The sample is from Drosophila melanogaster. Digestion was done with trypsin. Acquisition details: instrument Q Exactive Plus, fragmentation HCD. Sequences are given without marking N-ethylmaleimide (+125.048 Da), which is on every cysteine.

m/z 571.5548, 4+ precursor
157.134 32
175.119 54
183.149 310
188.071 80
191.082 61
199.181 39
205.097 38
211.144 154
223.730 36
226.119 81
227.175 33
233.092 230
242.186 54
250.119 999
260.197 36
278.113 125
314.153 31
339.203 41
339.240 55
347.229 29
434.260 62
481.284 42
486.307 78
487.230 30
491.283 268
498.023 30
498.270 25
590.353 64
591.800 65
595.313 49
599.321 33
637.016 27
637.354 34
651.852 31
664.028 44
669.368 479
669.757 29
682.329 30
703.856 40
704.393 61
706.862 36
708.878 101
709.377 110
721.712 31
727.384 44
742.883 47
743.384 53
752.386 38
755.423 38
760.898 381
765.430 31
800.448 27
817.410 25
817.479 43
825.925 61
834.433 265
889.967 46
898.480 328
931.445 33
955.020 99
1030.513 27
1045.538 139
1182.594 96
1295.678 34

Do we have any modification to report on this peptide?
No modifications to list.

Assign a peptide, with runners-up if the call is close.
NYPLKFPQLHCLNVGSSIK (0.99)

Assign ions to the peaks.
250.12 a2+
669.37 y17+++
760.90 y13++
898.48 y15++
183.15 PL-CO internal
491.28 y5+
834.43 y14++
211.14 PL internal
1045.54 y9+
278.11 b2+
955.02 y16++
1182.59 y10+
226.12 PQ internal
486.31 PLKF internal
591.80 y10++
590.35 y6+
434.26 y4+
704.39 y7+
825.93 y14-NH3++
339.24 PLK internal
242.19 y2-H2O+
889.97 y15-NH3++
817.48 y8+
339.20 PQL internal
703.86 y12-NH3++
752.39 y13-NH3++
260.20 y2+
1295.68 y11+
637.35 y16+++ iso1
599.32 y15+++
347.23 y3+
800.45 y8-NH3+
637.02 y16+++

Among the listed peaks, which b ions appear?
b2.

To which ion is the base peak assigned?
The ion a2+ gives the peak at m/z 250.119; it corresponds to the first 2 residues (NY), charge 1+, minus CO.